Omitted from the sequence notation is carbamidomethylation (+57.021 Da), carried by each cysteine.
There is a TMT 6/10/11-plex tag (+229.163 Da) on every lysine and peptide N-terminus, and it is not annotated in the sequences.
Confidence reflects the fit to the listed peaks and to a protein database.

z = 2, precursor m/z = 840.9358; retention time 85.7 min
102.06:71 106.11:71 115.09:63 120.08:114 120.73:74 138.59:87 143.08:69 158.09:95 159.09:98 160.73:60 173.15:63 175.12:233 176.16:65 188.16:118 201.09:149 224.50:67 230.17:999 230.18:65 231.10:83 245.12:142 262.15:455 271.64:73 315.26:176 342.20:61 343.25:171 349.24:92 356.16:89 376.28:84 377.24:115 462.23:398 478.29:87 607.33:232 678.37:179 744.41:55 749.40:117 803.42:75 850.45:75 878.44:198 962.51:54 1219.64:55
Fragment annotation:
175.12: y1+ +R
262.15: y2+ +S
462.23: y4+ +AE
803.42: y7+ +LID
377.24: b1+ +F
478.29: b2+ +T
607.33: b3+ +E
678.37: b4+ +A
749.40: b5+ +A
878.44: b6+ +E
1219.64: b9+ +LID
158.09: y1-NH3+
245.12: y2-NH3+
349.24: a1+
850.45: a6+
115.09: internal AA-CO
143.08: internal AA
201.09: internal EA
231.10: internal TE
342.20: internal LID
102.06: imm. E
120.08: imm. F
230.17: whole tag
ID: FTEAAELIDAESR (99%)
Formula: C70[13C]4H118N17[15N]O26
Calculated mass: 1679.8569 Da
Precursor mass error: +0.1 ppm
Backbone bonds with an ion: 9 of 12
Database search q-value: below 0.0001
Source protein: Protein strawberry notch (sno, A8JUV0)
Protein positions: 763-775
Protein's organism: Drosophila melanogaster

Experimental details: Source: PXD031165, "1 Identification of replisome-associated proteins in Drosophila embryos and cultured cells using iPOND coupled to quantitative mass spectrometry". Organism of origin: Drosophila melanogaster. Conditions of this sample: material: whole embryos; time: 3-5 h after egg laying (post-MZT); extract: iPOND streptavidin pull-down of EdU-labelled nascent chromatin; multiplexed conditions: EdU pulse and thymidine chase replicates. The digesting enzyme was trypsin. Fragmentation was done with HCD.